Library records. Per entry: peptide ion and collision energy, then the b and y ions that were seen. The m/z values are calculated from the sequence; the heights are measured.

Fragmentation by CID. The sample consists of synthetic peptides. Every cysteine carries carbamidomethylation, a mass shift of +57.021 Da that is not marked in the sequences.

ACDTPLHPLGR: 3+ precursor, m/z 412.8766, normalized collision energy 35
BEGIN PEAKS
    232.1404 = 130 (y2)
    290.1717 = 20 (y5^2)
    347.1020 = 30 (b3)
    395.2401 = 140 (y7^2)
    398.1763 = 60 (b7^2)
    442.2773 = 90 (y4)
    445.7640 = 180 (y8^2)
    448.1497 = 20 (b4)
    503.2774 = 999 (y9^2)
    579.3362 = 20 (y5)
    583.2928 = 80 (y10^2)
END PEAKS

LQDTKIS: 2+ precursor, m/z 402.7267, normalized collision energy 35
BEGIN PEAKS
    219.1339 = 30 (y2)
    242.1499 = 430 (b2)
    346.1847 = 110 (y6^2)
    347.2289 = 20 (y3)
    350.2054 = 60 (b6^2)
    357.1768 = 70 (b3)
    448.2766 = 110 (y4)
    458.2245 = 90 (b4)
    563.3035 = 999 (y5)
    586.3195 = 80 (b5)
    691.3621 = 70 (y6)
    699.4036 = 120 (b6)
END PEAKS

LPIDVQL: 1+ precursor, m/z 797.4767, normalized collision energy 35
BEGIN PEAKS
    260.1605 = 20 (y2)
    324.2282 = 40 (b3)
    359.2289 = 20 (y3)
    439.2551 = 380 (b4)
    474.2558 = 40 (y4)
    538.3235 = 889 (b5)
    587.3399 = 30 (y5)
    666.3821 = 999 (b6)
    684.3926 = 250 (y6)
END PEAKS

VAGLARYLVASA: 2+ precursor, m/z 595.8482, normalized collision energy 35
BEGIN PEAKS
    177.0870 = 100 (y2)
    228.1343 = 20 (b3)
    248.1241 = 180 (y3)
    341.2183 = 40 (b4)
    347.1925 = 170 (y4)
    412.2554 = 20 (b5)
    422.7556 = 60 (b8^2)
    425.7427 = 20 (y8^2)
    460.2766 = 40 (y5)
    472.2898 = 150 (b9^2)
    482.2847 = 120 (y9^2)
    507.8084 = 509 (b10^2)
    510.7955 = 60 (y10^2)
    546.3140 = 40 (y11^2)
    551.3244 = 999 (b11^2)
    568.3566 = 210 (b6)
    623.3399 = 30 (y6)
    731.4199 = 70 (b7)
    779.4410 = 60 (y7)
    844.5040 = 729 (b8)
    850.4781 = 120 (y8)
    943.5724 = 919 (b9)
    963.5622 = 20 (y9)
    1014.6095 = 470 (b10)
    1020.5837 = 50 (y10)
END PEAKS

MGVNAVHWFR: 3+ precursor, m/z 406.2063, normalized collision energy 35
BEGIN PEAKS
    189.0692 = 20 (b2)
    288.1376 = 10 (b3)
    323.1664 = 30 (y4^2)
    372.7007 = 10 (y5^2)
    465.2407 = 70 (y7^2)
    508.2667 = 30 (y3)
    514.7748 = 160 (y8^2)
    543.2856 = 999 (y9^2)
    645.3256 = 30 (y4)
END PEAKS

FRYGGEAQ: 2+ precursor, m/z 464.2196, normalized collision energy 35
BEGIN PEAKS
    147.0764 = 270 (y1)
    218.1135 = 190 (y2)
    262.6344 = 10 (b4^2)
    304.1768 = 210 (b2)
    347.1561 = 10 (y3)
    391.1850 = 180 (b7^2)
    404.1776 = 30 (y4)
    524.2616 = 40 (b4)
    581.2831 = 40 (b5)
    624.2624 = 230 (y6)
    710.3256 = 410 (b6)
    780.3635 = 20 (y7)
    781.3628 = 999 (b7)
END PEAKS

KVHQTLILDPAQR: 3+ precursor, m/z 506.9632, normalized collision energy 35
BEGIN PEAKS
    175.1190 = 40 (y1)
    183.1184 = 10 (b3^2)
    228.1707 = 10 (b2)
    236.1373 = 180 (y4^2)
    293.6508 = 70 (y5^2)
    297.6715 = 30 (b5^2)
    303.1775 = 30 (y2)
    350.1928 = 70 (y6^2)
    354.2136 = 230 (b6^2)
    365.2296 = 40 (b3)
    374.2146 = 70 (y3)
    406.7349 = 80 (y7^2)
    410.7556 = 909 (b7^2)
    463.2769 = 40 (y8^2)
    467.2976 = 490 (b8^2)
    471.2674 = 859 (y4)
    493.2881 = 70 (b4)
    524.8111 = 999 (b9^2)
    573.3375 = 30 (b10^2)
    577.8300 = 30 (y10^2)
    586.2944 = 509 (y5)
    594.3358 = 40 (b5)
    608.8561 = 20 (b11^2)
    646.3595 = 40 (y11^2)
    672.8853 = 30 (b12^2)
    695.8937 = 100 (y12^2)
    699.3784 = 480 (y6)
    707.4199 = 130 (b6)
    812.4625 = 140 (y7)
    820.5040 = 140 (b7)
    933.5880 = 30 (b8)
    1048.6150 = 40 (b9)
END PEAKS